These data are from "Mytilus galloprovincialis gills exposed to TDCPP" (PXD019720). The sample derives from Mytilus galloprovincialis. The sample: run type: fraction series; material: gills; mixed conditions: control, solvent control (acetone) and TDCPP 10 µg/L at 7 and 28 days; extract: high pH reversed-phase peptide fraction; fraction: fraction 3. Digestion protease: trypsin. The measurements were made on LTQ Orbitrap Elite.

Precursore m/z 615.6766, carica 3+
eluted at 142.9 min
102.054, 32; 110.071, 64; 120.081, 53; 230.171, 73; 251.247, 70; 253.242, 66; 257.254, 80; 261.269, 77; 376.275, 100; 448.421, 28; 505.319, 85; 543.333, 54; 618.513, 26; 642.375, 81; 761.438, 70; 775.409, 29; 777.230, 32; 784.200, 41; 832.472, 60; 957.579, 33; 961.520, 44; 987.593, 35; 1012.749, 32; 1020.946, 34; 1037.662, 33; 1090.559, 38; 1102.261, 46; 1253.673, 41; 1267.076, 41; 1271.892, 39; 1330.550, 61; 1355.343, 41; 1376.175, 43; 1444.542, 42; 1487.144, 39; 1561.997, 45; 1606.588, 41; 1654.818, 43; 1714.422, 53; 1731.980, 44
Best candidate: (+229.16)-LAEAFAEEIHEK(+229.16)
Conf.: confident
Calculated monoisotopic mass: 1844.0086 Da; Mass error: -0.3 ppm; Share of listed intensity explained: 38%; Cleavages seen: 8 of 11; Source protein: Methionine synthase (MGAL_10B090040, A0A8B6H6W0); Position in protein: 1098-1109; Residues whose order the peaks leave open: L1-E3, A4-F5
Labelled peaks: 376.28 y(1), 505.32 y(2), 642.38 y(3), 543.33 b(3), 761.44 b(5), 832.47 b(6), 961.52 b(7), 1090.56 b(8), 102.05 imm. E, 110.07 imm. H, 120.08 imm. F, 230.17 tag ion